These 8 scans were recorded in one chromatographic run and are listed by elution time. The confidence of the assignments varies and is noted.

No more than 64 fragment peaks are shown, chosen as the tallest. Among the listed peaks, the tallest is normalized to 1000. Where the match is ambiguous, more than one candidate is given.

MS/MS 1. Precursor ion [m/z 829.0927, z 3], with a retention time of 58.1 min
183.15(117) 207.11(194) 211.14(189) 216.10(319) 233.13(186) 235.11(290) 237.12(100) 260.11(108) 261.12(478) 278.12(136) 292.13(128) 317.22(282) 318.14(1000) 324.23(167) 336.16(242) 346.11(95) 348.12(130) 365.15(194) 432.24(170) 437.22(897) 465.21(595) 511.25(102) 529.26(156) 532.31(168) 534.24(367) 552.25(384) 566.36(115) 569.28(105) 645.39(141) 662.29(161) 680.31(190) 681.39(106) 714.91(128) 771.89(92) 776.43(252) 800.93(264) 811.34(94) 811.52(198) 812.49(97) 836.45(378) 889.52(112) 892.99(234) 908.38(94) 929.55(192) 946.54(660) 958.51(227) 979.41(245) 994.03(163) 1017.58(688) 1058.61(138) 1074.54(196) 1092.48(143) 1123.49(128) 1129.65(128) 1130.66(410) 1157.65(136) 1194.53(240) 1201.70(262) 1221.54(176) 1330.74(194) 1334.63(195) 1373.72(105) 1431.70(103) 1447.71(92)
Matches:
- YATYAMLAGDASILDERVLN[Deamidated]GLK (prob. 99%)
Assigned peaks:
- 318.14: b3-H2O
- 552.25: b5-H2O
- 836.45: y16++
- 235.11: b2
- 317.22: y3
- 800.93: y15++
- 336.16: b3
- 892.99: y17++
- 958.51: y18++
- 207.11: a2
- 432.24: y4
- 994.03: y19++
- 1157.65: y10
- 714.91: y13++

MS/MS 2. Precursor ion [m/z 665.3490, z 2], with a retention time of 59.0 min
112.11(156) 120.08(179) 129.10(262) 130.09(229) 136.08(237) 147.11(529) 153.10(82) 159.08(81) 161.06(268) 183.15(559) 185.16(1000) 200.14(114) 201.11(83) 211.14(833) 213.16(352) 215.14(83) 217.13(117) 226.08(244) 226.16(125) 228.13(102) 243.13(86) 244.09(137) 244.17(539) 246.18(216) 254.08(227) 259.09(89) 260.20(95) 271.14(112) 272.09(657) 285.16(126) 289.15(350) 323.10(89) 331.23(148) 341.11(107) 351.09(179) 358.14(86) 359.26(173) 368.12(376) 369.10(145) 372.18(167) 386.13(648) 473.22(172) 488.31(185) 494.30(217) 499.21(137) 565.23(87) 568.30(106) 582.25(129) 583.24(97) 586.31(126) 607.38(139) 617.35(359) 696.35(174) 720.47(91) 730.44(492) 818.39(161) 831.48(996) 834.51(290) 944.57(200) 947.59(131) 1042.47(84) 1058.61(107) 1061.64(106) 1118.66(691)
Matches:
- [Formyl]-DQNLTIEELVK (prob. 70%)
Assigned peaks:
- 831.48: y7
- 272.09: b2
- 386.13: b3
- 147.11: y1
- 730.44: y6
- 368.12: b3-H2O
- 617.35: y5
- 129.10: y1-H2O
- 130.09: y1-NH3
- 254.08: b2-H2O
- 246.18: y2
- 944.57: y8
- 488.31: y4
- 359.26: y3
- 473.22: int(TIEE)
- 372.18: int(IEE)
- 369.10: b3-NH3
- 499.21: b4
- 244.09: a2
- 582.25: b5-H2O
- 1058.61: y9
- 583.24: b5-NH3
- 358.14: a3

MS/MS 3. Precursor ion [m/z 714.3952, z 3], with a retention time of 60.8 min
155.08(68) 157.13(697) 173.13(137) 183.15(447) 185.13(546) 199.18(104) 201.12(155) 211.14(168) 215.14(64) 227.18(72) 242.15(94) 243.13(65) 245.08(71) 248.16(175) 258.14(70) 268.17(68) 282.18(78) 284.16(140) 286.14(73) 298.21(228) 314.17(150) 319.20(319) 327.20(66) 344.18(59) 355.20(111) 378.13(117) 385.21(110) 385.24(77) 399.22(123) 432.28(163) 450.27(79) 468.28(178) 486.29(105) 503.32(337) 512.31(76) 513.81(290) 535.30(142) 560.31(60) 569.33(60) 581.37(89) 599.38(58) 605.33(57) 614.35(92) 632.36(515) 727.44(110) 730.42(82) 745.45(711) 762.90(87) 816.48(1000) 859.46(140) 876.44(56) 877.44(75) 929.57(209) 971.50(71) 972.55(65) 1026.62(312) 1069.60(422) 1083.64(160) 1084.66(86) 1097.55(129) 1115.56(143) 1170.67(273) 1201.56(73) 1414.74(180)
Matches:
- AILSTLQN[Deamidated]ESGPIALEALATK (prob. 95%)
Assigned peaks:
- 816.48: y8
- 745.45: y7
- 157.13: a2
- 185.13: b2
- 632.36: y6
- 183.15: int(PI-CO)
- 503.32: y5
- 319.20: y3
- 1026.62: y10
- 513.81: y10++
- 1170.67: y12
- 298.21: b3
- 929.57: y9
- 1414.74: y14
- 468.28: b5-H2O
- 248.16: y2
- 211.14: int(PI)
- 432.28: y4
- 1083.64: y11
- 201.12: int(LS)
- 314.17: int(ALE)
- 1115.56: b11
- 173.13: int(LS-CO)
- 1097.55: b11-H2O
- 355.20: int(SGPI)
- 727.44: b7
- 385.21: int(ALEA)
- 486.29: b5
- 199.18: int(IL-CO)
- 242.15: int(LQ)
- 614.35: y6-H2O
- 581.37: b6-H2O
- 762.90: y15-H2O++
- 282.18: int(PIA)
- 385.24: b4
- 227.18: int(IL)
- 971.50: b9
- 245.08: int(N[Deamidated]E)
- 155.08: int(GP)
- 268.17: int(GPI)
- 243.13: int(LE)
- 215.14: int(TL)
- 599.38: b6

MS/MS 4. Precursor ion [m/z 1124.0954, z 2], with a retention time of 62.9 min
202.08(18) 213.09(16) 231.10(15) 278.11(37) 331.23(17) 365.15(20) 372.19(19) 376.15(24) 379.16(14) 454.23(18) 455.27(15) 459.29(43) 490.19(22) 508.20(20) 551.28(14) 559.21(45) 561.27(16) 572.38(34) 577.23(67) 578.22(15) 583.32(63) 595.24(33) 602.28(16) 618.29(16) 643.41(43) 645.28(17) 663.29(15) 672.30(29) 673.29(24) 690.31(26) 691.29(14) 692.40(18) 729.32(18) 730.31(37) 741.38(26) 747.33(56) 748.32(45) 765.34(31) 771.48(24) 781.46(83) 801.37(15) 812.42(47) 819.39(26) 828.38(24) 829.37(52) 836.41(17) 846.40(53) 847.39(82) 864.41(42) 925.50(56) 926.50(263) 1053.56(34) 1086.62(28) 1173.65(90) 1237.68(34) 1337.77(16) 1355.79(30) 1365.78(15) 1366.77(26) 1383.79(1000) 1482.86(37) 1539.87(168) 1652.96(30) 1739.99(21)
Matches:
- ETYNSLGVPISS[Formyl]TVQAIQAIK (prob. 50%)
- ETYNSLGVPISST[Formyl]VQAIQAIK (prob. 35%)
Assigned peaks, assuming the first:
- 1383.79: y13
- 1539.87: y15
- 1173.65: y11
- 847.39: b8-NH3
- 577.23: b5-H2O
- 747.33: b7-H2O
- 846.40: b8-H2O
- 748.32: b7-NH3
- 459.29: y4
- 643.41: y6
- 864.41: b8
- 278.11: int(YN)
- 1482.86: y14
- 572.38: y5
- 595.24: b5
- 765.34: b7
- 1652.96: y16
- 1086.62: y10
- 690.31: b6-H2O
- 1366.77: y13-NH3
- 771.48: y7
- 376.15: b3-H2O
- 490.19: b4-H2O
- 1739.99: y17
- 508.20: b4
- 365.15: int(YNS)
- 372.19: int(NSLG)
- 202.08: int(NS)
- 692.40: y13++
- 836.41: a8
- 331.23: y3
- 213.09: b2-H2O
- 1365.78: y13-H2O
- 231.10: b2
- 691.29: b6-NH3
- 379.16: int(TYN)

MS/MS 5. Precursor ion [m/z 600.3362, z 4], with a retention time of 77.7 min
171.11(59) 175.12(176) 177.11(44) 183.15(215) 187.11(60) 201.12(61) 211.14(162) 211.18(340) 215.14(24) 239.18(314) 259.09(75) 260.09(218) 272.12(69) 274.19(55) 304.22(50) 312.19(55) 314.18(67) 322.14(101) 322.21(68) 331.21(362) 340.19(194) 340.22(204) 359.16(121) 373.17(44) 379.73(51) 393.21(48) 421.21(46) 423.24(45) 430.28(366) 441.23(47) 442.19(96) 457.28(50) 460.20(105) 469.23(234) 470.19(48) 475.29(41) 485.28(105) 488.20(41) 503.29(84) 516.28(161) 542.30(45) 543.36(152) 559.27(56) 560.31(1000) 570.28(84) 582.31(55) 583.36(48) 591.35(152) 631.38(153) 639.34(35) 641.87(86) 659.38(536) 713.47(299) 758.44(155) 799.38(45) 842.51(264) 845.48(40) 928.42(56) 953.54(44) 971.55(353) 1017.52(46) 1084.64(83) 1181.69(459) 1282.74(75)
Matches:
- [Delta:H(2)C(2)]-LVTYGVVSGDVTPIEEIGLVGVR (prob. 85%)
Assigned peaks:
- 560.31: b5
- 659.38: b6
- 1181.69: y11
- 430.28: y4
- 331.21: y3
- 971.55: y9
- 211.18: a2
- 239.18: b2
- 713.47: y7
- 842.51: y8
- 469.23: int(PIEE)
- 260.09: int(SGD)
- 183.15: int(PI-CO)
- 340.22: b3
- 340.19: int(PIE)
- 175.12: y1
- 211.14: int(PI)
- 758.44: b7
- 631.38: a6
- 591.35: y11++
- 543.36: y5
- 359.16: int(VSGD)
- 485.28: b4-H2O
- 322.14: int(TYG)
- 641.87: y12++
- 503.29: b4
- 1084.64: y10
- 1282.74: y12
- 259.09: int(EE)
- 272.12: int(GDV)
- 322.21: b3-H2O
- 314.18: y3-NH3
- 201.12: int(VT)
- 187.11: int(VS)
- 171.11: int(IG)
- 582.31: int(PIEEI)
- 274.19: y2
- 312.19: int(TPI)
- 583.36: y6-NH3
- 441.23: int(TPIE)
- 1017.52: b10
- 421.21: int(VTYG)
- 542.30: b5-H2O
- 953.54: y9-H2O
- 373.17: int(GDVT)
- 475.29: a4
- 845.48: b8
- 639.34: int(PIEEIG)

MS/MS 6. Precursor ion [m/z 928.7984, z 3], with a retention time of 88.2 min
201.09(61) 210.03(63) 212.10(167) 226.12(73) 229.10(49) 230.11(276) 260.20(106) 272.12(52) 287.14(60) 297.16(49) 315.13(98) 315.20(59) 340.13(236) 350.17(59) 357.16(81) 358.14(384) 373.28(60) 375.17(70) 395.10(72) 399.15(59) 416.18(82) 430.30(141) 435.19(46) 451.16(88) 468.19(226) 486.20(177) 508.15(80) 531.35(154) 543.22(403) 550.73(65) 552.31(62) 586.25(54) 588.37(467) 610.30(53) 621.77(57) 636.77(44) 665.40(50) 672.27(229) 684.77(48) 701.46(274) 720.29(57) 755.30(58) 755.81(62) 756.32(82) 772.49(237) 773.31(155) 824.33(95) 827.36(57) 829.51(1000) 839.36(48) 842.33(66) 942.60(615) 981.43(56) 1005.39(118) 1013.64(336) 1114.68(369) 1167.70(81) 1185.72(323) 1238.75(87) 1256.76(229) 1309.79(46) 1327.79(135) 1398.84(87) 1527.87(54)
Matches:
- C[Pyro-carbamidomethyl]LTQGETSYYAEAAAATALGALGTGLLK (prob. 70%)
Assigned peaks:
- 829.51: y9
- 942.60: y10
- 588.37: y6
- 543.22: b5
- 358.14: b3
- 1114.68: y12
- 1013.64: y11
- 1185.72: y13
- 230.11: int(TQ)
- 701.46: y7
- 772.49: y8
- 340.13: b3-H2O
- 1256.76: y14
- 672.27: b6
- 468.19: b4-H2O
- 486.20: b4
- 212.10: int(TQ-H2O)
- 773.31: b7
- 531.35: y5
- 430.30: y4
- 1327.79: y15
- 1005.39: b9-H2O
- 260.20: y2
- 315.13: int(QGE)
- 1238.75: y14-H2O
- 1398.84: y16
- 416.18: int(TQGE)
- 1167.70: y13-H2O
- 842.33: b8-H2O
- 201.09: int(AE)
- 373.28: y3
- 287.14: int(TQG)
- 755.30: b7-H2O
- 1527.87: y17
- 272.12: int(AEA)
- 229.10: a2
- 1309.79: y15-H2O
- 435.19: int(YAEA)

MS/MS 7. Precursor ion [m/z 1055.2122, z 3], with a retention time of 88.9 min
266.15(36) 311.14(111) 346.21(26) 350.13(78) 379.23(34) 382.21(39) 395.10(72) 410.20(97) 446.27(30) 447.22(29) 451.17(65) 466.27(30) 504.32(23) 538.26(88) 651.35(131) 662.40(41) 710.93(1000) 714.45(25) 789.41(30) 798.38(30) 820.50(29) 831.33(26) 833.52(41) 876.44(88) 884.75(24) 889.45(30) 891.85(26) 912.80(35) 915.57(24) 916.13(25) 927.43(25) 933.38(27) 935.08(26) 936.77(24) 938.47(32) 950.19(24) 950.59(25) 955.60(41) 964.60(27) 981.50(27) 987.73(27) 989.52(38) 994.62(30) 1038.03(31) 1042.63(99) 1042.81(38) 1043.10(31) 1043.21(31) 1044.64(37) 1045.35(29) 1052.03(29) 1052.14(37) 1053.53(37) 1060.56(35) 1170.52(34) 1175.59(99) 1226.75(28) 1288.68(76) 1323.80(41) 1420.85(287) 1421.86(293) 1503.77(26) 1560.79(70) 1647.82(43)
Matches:
- Q[Deamidated]QAVQLMEGWLDDDIPPALSGAILAAIQAK (prob. 30%)
- QQAVQ[Deamidated]LMEGWLDDDIPPALSGAILAAIQAK (prob. 15%)
- QQ[Deamidated]AVQLMEGWLDDDIPPALSGAILAAIQAK (prob. 10%)
Assigned peaks, assuming the first:
- 710.93: y15++
- 1421.86: y15 13C
- 1420.85: y15
- 651.35: b6-H2O
- 311.14: b3-H2O
- 1042.63: y11
- 410.20: b4-H2O
- 538.26: b5-H2O
- 662.40: y14++
- 1323.80: y14
- 955.60: y10
- 266.15: int(PPA)
- 379.23: int(IPPA)
- 466.27: int(PPALS)
- 1226.75: y13
- 346.21: y3
- 714.45: y7

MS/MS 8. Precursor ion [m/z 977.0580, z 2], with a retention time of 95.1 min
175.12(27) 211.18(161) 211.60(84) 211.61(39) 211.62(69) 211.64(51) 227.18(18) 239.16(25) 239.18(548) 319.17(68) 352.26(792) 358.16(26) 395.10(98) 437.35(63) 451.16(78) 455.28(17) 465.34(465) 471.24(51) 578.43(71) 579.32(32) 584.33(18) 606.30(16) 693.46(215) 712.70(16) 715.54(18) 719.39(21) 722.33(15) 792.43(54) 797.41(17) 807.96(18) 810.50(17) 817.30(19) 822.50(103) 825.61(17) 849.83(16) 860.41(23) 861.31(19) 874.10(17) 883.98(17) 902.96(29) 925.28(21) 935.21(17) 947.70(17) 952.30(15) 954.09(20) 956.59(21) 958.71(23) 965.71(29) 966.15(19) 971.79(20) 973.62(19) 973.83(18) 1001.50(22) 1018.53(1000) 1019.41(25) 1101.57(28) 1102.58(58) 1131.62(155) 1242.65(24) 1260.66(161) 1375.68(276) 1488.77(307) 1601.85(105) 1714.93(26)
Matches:
- [Delta:H(2)C(2)]-VLLILDEIPENVFLSGR (prob. 90%)
Assigned peaks:
- 1018.53: y9
- 352.26: b3
- 239.18: b2
- 465.34: b4
- 1488.77: y13
- 1375.68: y12
- 693.46: b6
- 211.18: a2
- 1260.66: y11
- 1131.62: y10
- 1601.85: y14
- 822.50: b7
- 578.43: b5
- 319.17: y3
- 437.35: a4
- 792.43: y7
- 471.24: int(ILDE)
- 579.32: y5
- 175.12: y1
- 358.16: int(LDE)
- 1714.93: y15
- 1242.65: y11-H2O
- 1001.50: y9-NH3
- 227.18: int(LL)
- 455.28: int(LILD)

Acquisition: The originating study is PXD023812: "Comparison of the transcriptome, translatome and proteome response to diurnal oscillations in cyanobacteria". Species: Synechocystis sp. PCC 6803 substr. GT-I. Conditions of this sample: strain: PCC 6803 substrain GT-I; material: cells; medium: BG-11; setting: turbidostat photobioreactor, artificial day-night light regime, 7% CO2. Protease for the digest: trypsin. The measurements used Q Exactive HF as the mass spectrometer and HCD for fragmentation.